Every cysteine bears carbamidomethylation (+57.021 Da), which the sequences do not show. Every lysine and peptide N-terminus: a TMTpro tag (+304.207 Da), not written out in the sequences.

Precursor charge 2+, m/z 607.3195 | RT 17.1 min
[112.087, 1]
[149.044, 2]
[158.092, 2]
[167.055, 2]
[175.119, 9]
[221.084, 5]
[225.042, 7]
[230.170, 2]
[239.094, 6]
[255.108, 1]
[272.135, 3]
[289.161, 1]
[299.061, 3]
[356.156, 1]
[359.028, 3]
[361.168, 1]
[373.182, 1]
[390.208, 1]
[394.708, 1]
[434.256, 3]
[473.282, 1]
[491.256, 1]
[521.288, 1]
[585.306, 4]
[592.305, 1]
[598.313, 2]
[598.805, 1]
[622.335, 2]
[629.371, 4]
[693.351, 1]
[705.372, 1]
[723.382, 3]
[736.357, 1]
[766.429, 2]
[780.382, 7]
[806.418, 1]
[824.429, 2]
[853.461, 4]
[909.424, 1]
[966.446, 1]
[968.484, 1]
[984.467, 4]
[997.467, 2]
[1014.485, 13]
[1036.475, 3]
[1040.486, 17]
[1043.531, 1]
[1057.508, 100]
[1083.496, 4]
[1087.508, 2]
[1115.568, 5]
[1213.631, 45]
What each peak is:
immonium R-NH3: 112.087
y1-NH3: 158.092
y1: 175.119
y2-NH3: 272.135
y2: 289.161
y3-NH3: 373.182
y3: 390.208
b1: 434.256
y4: 491.256
b2: 521.288
y5: 592.305
prec-H2O 2+: 598.313
prec-NH3 2+: 598.805
b3: 622.335
y6: 693.351
b4-H2O: 705.372
b4: 723.382
y7: 780.382
b5-H2O: 806.418
b5: 824.429
prec: 1213.631
Leading candidate: ESTTTTNR
Match confidence: firm, 99%
Modified residues: only the fixed ones
Calculated mass: 1212.6271 Da
Error: -2.2 ppm
Explained intensity: 31%
Protein match: MSL complex subunit 3 (Msl3, Q9WVG9)
Protein's organism: Mus musculus

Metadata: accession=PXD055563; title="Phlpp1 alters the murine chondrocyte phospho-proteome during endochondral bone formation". organism=Mus musculus. Recorded for this sample: material: chondrocytes; extract: total protein (unenriched); fraction: 11. Proteolysis: trypsin. The instrument was Orbitrap Fusion Lumos.